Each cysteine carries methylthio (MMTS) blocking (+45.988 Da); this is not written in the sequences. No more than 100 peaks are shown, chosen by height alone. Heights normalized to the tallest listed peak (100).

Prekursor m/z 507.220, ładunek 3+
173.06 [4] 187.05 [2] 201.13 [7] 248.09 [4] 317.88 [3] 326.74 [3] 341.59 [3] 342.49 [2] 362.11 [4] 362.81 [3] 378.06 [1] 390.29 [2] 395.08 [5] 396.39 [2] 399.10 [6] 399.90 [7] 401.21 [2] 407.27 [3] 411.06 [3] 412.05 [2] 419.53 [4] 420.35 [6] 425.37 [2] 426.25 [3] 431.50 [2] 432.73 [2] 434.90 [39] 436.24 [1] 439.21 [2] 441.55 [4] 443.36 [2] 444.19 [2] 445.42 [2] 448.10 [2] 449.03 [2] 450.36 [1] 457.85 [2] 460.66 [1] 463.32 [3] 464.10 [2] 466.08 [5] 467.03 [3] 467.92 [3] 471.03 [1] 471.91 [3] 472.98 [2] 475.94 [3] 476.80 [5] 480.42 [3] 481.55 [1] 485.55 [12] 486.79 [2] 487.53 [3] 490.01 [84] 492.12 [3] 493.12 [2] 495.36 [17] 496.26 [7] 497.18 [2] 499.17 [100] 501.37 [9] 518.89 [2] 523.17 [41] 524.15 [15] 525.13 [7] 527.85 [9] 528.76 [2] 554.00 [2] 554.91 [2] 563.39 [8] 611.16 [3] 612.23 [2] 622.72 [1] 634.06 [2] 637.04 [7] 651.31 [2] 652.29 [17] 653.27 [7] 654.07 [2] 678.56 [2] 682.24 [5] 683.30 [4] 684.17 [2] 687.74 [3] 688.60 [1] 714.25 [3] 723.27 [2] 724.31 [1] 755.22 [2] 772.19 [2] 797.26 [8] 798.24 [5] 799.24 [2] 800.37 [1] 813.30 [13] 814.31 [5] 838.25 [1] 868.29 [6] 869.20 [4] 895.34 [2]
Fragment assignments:
* 248.09 = y2 +TK
* 395.08 = y3 +M[Oxidation]
* 523.17 = y5 +GA
* 652.29 = y6 +Q[Deamidated]
* 723.27 = y7 +A
* 362.11 = y7++
* 611.16 = b6
* 682.24 = b7 +A
* 341.59 = b7++
* 797.26 = b8 +D
* 399.10 = b8++
* 868.29 = b9 +A
* 434.90 = b9++
* 499.17 = b10++ +Q[Deamidated]
* 527.85 = b11++ +G
* 563.39 = b12++ +A
* 490.01 = b10-H2O++
* 501.37 = parent-H2O+++
* 524.15 = y5 M+1
* 612.23 = b6 M+1
* 653.27 = y6 M+1
* 798.24 = b8 M+1
* 869.20 = b9 M+1
Proposed peptides: {"HPGDFGADAQ[Deamidated]GAM[Oxidation]TK": "confident"}
Mods: deamidation on Q10 and oxidation on M13 | Intensity explained: 61% | Organism: Equus caballus

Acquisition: Organisms in this study: Caenorhabditis elegans and Homo sapiens. Experimental condition: material: whole worms; genotype: HA::PAQR-2 (endogenous tag); extract: anti-HA immunoprecipitate; method: Orbitrap Fusion, CID ion trap. The protein sample was treated with trypsin for digestion. The fragmentation method was CID. Fragments were measured at unit resolution, so match them within 0.5 m/z.